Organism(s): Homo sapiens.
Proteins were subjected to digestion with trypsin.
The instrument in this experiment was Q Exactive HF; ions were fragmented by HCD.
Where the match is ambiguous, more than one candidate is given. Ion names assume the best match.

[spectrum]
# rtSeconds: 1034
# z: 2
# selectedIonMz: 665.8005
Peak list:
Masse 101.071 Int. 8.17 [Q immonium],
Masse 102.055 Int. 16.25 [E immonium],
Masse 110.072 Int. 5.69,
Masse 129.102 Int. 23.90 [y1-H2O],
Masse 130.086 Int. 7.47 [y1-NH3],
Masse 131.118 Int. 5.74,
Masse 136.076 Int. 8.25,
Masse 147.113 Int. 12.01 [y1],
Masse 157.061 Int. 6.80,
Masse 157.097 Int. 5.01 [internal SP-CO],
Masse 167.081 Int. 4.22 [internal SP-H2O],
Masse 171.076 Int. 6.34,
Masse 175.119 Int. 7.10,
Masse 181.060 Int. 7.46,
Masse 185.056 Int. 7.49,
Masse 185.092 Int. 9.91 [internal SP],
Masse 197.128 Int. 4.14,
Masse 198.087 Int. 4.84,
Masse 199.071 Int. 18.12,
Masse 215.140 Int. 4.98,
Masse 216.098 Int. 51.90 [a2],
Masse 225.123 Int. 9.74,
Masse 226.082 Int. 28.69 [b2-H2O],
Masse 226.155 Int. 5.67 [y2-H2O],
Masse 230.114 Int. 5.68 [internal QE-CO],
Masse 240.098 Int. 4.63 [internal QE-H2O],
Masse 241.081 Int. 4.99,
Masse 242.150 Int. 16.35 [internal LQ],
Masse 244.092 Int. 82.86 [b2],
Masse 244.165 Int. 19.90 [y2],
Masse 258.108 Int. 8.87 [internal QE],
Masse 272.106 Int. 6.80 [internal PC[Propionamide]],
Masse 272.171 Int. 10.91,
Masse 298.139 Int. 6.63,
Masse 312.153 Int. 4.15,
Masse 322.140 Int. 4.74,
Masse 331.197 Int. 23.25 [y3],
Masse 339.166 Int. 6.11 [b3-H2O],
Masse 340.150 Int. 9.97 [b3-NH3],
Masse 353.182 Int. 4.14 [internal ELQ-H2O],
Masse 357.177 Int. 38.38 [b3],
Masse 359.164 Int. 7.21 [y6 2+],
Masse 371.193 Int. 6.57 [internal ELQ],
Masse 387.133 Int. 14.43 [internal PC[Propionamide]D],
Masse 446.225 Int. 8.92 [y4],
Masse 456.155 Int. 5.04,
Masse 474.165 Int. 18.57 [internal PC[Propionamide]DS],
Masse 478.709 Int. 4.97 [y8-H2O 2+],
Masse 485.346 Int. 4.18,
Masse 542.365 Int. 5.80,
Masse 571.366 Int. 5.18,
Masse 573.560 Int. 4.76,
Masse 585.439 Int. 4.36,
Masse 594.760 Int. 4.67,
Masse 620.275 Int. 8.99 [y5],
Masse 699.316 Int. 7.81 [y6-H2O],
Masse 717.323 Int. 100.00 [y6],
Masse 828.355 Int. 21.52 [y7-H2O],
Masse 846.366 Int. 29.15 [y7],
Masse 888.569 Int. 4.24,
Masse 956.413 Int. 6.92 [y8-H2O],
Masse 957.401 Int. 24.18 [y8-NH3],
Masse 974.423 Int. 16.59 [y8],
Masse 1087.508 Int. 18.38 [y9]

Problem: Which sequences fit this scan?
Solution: NELQEPC[Propionamide]DSPK [0.90]

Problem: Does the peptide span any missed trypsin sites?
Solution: No, none.